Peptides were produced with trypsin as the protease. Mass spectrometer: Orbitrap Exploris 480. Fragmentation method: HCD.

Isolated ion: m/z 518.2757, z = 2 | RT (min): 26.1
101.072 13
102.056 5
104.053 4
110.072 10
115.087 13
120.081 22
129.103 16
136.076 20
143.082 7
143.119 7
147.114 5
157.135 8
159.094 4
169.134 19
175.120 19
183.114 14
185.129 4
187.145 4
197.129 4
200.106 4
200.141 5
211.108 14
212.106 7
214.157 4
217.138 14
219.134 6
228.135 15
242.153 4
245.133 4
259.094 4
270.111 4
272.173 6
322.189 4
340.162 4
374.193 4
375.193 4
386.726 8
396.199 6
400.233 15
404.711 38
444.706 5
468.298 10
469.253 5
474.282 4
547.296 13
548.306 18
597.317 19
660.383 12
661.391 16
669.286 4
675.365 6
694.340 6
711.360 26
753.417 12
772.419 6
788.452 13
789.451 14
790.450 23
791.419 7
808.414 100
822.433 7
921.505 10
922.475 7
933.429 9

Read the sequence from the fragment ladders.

The precursor ion at m/z 518.2757 carries charge 2+, so its neutral mass is 1034.537 Da.

y-ion ladder, read starting at the C-terminus, from H2O plus a proton (19.018):
y1 175.120: +156.102 = R
y2 322.189: +147.069 = F
y3 469.253: +147.064 = F
y4 597.317: +128.064 = Q
y5 711.360: +114.043 = N
y6 808.414: +97.054 = P
From the final y ion to the whole peptide (MH+): 227.13 = a gap that may be A + R, or L/I + N, or Q + V (this step gives no order)

Putting the steps together: {227.13}PNQFFR. This is not a full sequence.

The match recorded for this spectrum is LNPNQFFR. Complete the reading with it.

LN weighs 227.127, for the gap of 227.13.
Its calculated mass is 1034.530 Da, and the precursor gives 1034.537.

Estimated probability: 99%
Fragment matches: 101.072: immonium Q | 120.081: immonium F | 175.120: y1 | 200.141: a2 | 211.108: b2-NH3 | 228.135: b2 | 322.189: y2 | 340.162: internal PNQ | 396.199: y6-NH3^2 | 404.711: y6^2 | 469.253: y3 | 597.317: y4 | 694.340: y5-NH3 | 711.360: y5 | 808.414: y6